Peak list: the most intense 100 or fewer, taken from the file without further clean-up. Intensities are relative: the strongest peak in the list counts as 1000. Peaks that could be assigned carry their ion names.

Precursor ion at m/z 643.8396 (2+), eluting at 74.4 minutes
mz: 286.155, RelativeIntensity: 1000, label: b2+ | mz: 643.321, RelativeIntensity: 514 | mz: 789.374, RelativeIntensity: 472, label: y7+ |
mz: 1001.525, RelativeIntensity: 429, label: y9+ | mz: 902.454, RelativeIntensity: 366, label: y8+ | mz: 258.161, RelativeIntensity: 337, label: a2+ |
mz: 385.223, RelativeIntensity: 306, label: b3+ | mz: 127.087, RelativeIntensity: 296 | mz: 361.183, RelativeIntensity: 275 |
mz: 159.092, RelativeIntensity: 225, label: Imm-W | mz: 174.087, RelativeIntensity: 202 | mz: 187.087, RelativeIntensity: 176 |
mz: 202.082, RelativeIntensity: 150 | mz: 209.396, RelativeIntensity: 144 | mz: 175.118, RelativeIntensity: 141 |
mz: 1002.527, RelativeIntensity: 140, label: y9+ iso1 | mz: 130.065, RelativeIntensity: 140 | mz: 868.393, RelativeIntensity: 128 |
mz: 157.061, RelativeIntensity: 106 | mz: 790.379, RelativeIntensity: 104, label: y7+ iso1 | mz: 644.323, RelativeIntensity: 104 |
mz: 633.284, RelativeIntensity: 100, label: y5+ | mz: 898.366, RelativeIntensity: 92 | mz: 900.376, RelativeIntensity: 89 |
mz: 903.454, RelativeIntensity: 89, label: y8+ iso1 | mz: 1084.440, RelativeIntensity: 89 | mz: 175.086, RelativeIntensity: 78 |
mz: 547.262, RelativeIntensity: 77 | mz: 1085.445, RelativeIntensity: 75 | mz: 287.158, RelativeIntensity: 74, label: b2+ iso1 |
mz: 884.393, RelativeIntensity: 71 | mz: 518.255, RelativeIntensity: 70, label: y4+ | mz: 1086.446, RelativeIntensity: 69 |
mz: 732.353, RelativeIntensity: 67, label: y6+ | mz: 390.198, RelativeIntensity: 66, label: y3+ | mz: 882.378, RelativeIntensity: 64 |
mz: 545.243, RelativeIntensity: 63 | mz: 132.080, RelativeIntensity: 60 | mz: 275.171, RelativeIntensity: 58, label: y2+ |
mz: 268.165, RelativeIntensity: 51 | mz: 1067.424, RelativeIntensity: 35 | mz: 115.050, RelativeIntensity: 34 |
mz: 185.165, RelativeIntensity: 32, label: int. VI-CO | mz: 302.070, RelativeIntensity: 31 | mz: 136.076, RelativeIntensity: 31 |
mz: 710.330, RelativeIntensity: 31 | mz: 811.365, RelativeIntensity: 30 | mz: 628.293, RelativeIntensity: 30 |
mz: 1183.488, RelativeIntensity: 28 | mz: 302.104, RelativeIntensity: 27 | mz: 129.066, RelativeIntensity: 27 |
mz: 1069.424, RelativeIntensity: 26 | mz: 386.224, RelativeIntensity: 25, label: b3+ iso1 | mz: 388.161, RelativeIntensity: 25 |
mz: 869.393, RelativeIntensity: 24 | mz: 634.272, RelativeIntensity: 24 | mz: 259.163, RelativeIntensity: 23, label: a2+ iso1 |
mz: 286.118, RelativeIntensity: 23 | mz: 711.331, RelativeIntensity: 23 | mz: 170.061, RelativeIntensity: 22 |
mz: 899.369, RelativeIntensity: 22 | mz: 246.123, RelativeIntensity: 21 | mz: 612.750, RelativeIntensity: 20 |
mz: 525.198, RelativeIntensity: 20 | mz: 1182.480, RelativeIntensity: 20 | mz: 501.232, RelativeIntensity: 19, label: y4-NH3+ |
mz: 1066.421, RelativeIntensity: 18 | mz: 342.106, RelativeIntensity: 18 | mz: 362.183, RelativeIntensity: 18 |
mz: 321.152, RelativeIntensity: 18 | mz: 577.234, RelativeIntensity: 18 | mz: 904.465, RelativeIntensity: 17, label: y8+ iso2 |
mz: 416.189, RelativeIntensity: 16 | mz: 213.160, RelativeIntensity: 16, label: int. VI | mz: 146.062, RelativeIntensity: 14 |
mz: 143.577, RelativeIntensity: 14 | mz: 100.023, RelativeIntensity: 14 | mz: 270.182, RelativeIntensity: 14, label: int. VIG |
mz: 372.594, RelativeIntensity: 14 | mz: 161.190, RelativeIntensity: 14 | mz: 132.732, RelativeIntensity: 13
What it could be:
#1 VWVIGVDQDQK | very strong, 99%
Precursor mass error: -1.6 ppm
Bond coverage: 8 of 10
Protein match: BMP family ABC transporter substrate-binding protein (BSQ49_11380, A0A3Q8CY96)
Protein positions: 248-258
Precursor neutral mass: 1285.665 Da
Residues the ladder does not order: V1-W2, Q10-K11

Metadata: Label-free proteomics of water kefir lactic acid bacteria (Lactobacillus nagelii and Lactobacillus hordei) grown alone or in co-culture with Saccharomyces cerevisiae, to predict metabolic exchange between bacteria and yeast. Cultures were grown in water kefir medium for 10 h in triplicate; this dataset holds a single-culture L. hordei run. Sample conditions: organism: Liquorilactobacillus hordei; strain: TMW 1.1822; material: whole culture cells; treatment: none (single culture); time: 10 hour; medium: water kefir medium. Peptides were produced with trypsin as the protease. Setup: Q Exactive HF, HCD.